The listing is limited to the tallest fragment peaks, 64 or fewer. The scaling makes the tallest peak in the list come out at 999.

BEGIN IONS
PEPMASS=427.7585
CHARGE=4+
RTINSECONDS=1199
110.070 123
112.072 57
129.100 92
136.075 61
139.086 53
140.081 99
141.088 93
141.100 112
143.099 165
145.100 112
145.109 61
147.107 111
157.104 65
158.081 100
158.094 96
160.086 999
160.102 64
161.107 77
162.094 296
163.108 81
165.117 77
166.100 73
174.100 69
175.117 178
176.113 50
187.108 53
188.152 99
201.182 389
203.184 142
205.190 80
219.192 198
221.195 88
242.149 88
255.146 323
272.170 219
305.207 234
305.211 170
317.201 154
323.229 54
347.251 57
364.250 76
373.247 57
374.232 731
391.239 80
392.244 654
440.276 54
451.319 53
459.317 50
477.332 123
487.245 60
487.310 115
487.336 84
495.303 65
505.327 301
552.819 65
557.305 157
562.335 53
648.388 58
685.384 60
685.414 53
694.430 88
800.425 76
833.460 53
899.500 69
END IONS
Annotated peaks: {"175.117": "y1", "272.170": "y2", "557.305": "y5", "495.303": "y6²⁺", "552.819": "y7²⁺", "392.244": "b1", "505.327": "b2", "158.094": "y1-NH3", "255.146": "y2-NH3", "487.310": "b2-H2O", "364.250": "a1", "477.332": "a2", "305.211": "cleaved tag"}
Ranked matches:
1. (+304.21)-SIVDK(+304.21)EGVPR: 99%
Mods: an iTRAQ 8-plex tag on the N-terminus and an iTRAQ 8-plex tag on K5; Calculated monoisotopic mass: 1707.0140 Da; Error: -5.3 ppm; Explained intensity: 28%; Bonds covered: 7 of 9; Protein: Eukaryotic translation initiation factor 3 subunit C (Eif3c, Q8R1B4); Organism: Mus musculus

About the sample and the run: The sample originates from Mus musculus. Digestion was done with trypsin. The peptides were measured on TripleTOF 5600.